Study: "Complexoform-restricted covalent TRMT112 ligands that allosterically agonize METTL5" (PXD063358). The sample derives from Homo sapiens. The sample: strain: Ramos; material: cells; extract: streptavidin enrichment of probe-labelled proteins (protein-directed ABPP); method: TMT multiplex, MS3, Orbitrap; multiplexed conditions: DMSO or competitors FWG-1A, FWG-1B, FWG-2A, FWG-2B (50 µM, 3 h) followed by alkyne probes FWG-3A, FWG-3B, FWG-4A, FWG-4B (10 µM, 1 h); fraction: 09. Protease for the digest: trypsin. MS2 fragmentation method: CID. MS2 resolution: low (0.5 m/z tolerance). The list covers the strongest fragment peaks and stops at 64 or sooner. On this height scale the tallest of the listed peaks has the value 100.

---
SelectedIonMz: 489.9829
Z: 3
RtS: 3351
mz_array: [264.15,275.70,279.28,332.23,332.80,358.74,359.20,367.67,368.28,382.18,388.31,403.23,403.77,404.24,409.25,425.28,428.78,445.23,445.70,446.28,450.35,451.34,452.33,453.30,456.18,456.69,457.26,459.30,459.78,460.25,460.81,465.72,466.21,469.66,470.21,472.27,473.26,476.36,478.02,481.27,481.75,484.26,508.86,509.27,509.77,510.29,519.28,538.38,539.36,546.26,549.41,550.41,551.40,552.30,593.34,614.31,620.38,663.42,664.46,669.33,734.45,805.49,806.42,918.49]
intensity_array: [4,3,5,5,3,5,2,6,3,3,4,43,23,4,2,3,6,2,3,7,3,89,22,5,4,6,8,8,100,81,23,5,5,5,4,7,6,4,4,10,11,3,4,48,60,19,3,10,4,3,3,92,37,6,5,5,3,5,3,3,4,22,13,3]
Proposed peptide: [TMTpro]-TLSQAIVK[TMTpro]
Chance of being right: 0.98
Modifications: a TMTpro tag on the N-terminus and a TMTpro tag on K8
Precursor error: -3.3 ppm
Explained intensity: 54%
Protein: U2 snRNP-associated SURP motif-containing protein (U2SURP, O15042)
Location: 411-418
Taxon: Homo sapiens
Assigned peaks:
  459.78 b6++
  550.41 y2
  451.34 y1
  509.77 b7++
  403.23 b5++
  551.40 y2 M+1
  805.49 b5
  452.33 y1 M+1
  806.42 b5 M+1
  663.42 y3
  519.28 b2
  664.46 y3 M+1
  918.49 b6